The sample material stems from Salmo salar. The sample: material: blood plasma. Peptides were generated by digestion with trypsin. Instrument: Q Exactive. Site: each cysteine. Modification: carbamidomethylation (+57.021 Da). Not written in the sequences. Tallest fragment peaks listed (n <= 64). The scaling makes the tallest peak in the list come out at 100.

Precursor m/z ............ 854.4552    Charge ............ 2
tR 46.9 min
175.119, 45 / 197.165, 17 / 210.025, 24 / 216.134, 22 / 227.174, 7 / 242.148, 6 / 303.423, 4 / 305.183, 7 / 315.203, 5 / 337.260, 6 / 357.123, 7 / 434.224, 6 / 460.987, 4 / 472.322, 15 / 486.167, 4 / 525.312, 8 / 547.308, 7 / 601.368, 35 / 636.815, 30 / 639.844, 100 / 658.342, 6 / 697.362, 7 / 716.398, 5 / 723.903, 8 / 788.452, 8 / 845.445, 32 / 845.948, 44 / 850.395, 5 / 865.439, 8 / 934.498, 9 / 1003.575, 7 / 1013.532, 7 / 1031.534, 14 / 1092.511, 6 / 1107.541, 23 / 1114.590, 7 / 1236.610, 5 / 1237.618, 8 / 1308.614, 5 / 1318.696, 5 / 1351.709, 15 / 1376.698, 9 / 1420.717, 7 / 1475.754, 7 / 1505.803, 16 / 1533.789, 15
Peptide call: SKVDFTASRDEAIIR
Confidence in the match: 0.99
Modifications: none | Elemental formula: C73H122N22O25 | Monoisotopic mass: 1706.8951 Da | Error: +0.4 ppm | Matched intensity: 63% | Backbone bonds with an ion: 8 of 14 | Protein: Apolipoprotein B-100 (LOC106571178, A0A1S3M854) | Taxon: Salmo salar | Precursor neutral mass: 1706.896 Da | Order taken from the database: S1-K2, F5-R9, A12-I13
Peak annotations: 175.12 y1, 216.13 b2, 227.17 internal II, 315.20 b3, 472.32 y4, 601.37 y5, 639.84 y11²⁺, 697.36 y12²⁺, 716.40 y6, 845.45 parent-H2O²⁺, 845.95 parent-NH3²⁺, 1013.53 y9-NH3, 1107.54 b10, 1114.59 y10-NH3, 1376.70 y12-NH3, 1420.72 b13, 1475.75 y13-NH3, 1505.80 a14, 1533.79 b14